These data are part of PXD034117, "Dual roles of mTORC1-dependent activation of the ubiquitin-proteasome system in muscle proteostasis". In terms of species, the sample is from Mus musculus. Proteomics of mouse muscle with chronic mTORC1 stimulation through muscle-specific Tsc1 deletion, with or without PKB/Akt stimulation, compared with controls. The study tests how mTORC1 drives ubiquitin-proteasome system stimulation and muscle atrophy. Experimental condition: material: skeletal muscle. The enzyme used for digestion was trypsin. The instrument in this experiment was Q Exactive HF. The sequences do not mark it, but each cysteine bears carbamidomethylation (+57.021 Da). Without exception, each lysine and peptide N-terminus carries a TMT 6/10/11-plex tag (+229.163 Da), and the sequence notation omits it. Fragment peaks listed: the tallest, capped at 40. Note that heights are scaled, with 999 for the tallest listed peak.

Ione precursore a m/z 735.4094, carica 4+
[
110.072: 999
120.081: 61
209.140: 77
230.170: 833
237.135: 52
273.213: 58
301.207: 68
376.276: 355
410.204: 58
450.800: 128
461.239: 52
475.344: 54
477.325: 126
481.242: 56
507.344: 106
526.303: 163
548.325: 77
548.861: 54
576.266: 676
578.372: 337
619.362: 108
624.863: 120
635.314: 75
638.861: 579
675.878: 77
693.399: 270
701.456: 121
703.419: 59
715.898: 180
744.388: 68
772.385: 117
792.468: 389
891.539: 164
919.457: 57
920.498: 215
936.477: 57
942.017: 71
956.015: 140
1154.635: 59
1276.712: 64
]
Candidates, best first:
- ACDPVFKPGPPTNAHVVDTTK [confident, 99%]
Mods: only the fixed ones; Chemical formula: C123[13C]12H215N30[15N]3O37S; Error: +3.2 ppm; Matched intensity: 84%; Bond coverage: 15 of 20; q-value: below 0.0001; Protein's organism: Mus musculus; Neutral mass: 2937.608 Da; Stretches of unproven order: P4-V5, P8-G9, P10-N13
Explained peaks: imm(H) = 110.07, imm(F) = 120.08, int. HV-CO = 209.14, whole tag = 230.17, int. HV = 237.14, a(1) = 273.21, b(1) = 301.21, y(1) = 376.28, int. PPTN = 410.20, b(2) = 461.24, y(2) = 477.33, int. PPTNA = 481.24, b(3) = 576.27, y(3) = 578.37, b(7)^2 = 638.86, y(4) = 693.40, int. PVFK = 701.46, b(9)^2 = 715.90, a(5) = 744.39, b(5) = 772.39, y(5) = 792.47, y(6) = 891.54, b(6) = 919.46, b(13)^2 = 920.50, b(14)^2 = 956.02, b(7) = 1276.71